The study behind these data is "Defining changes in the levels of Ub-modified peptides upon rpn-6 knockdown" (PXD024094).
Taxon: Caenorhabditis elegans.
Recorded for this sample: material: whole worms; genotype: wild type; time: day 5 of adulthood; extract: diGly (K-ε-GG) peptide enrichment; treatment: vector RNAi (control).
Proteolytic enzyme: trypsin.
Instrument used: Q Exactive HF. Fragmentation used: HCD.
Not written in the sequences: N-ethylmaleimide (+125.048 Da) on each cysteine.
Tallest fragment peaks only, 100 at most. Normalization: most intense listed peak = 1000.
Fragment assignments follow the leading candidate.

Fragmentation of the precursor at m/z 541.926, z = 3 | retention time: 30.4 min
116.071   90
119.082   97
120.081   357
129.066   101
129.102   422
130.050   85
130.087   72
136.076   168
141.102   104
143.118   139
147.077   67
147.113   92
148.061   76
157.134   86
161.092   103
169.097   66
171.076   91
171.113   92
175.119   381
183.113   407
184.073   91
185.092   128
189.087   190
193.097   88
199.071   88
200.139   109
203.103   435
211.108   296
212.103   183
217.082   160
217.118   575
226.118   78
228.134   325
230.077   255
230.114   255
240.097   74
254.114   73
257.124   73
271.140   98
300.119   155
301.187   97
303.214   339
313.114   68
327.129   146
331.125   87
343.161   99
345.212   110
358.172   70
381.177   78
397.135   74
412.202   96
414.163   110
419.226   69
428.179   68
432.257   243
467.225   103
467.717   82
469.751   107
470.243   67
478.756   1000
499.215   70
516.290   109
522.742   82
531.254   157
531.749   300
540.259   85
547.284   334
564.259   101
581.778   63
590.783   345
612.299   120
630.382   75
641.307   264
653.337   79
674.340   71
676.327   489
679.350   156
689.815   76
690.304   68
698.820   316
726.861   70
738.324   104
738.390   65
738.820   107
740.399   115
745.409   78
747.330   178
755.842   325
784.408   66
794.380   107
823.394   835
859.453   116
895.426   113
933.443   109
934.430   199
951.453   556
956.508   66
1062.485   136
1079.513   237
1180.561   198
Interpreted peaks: 120.081 (Imm-F), 175.119 (y1), 185.092 (int(TT-H2O)), 189.087 (int(DT-CO)), 199.071 (int(DT-H2O)), 200.139 (a2), 203.103 (int(TT)), 211.108 (b2-NH3), 212.103 (int(TQ-H2O)), 217.082 (int(DT)), 228.134 (b2), 230.077 (int(ND)), 230.114 (int(TQ)), 257.124 (int(QQ)), 303.214 (y2), 313.114 (int(NDT-H2O)), 331.125 (int(NDT)), 343.161 (b3), 358.172 (int(TQQ)), 412.202 (y6(2+)), 432.257 (y3), 467.225 (y7-H2O(2+)), 467.717 (y7-NH3(2+)), 531.254 (y8-H2O(2+)), 531.749 (y8-NH3(2+)), 540.259 (y8(2+)), 547.284 (y4), 581.778 (y9-H2O(2+)), 590.783 (y9(2+)), 641.307 (y10(2+)), 676.327 (y5), 689.815 (y11-H2O(2+)), 690.304 (y11-NH3(2+)), 698.820 (y11(2+)), 747.330 (y12-NH3(2+)), 755.842 (y12(2+)), 823.394 (y6), 933.443 (y7-H2O), 934.430 (y7-NH3), 951.453 (y7), 1062.485 (y8-NH3), 1079.513 (y8), 1180.561 (y9)
Top hit: LNDTTQQFEDEKR
Chance of being right: 0.99
Could also be: none
Formula: C67H106N20O27; Intensity explained: 57%; Bonds covered: 12 of 12; Species: Caenorhabditis elegans; Order not fixed by the main ion series: none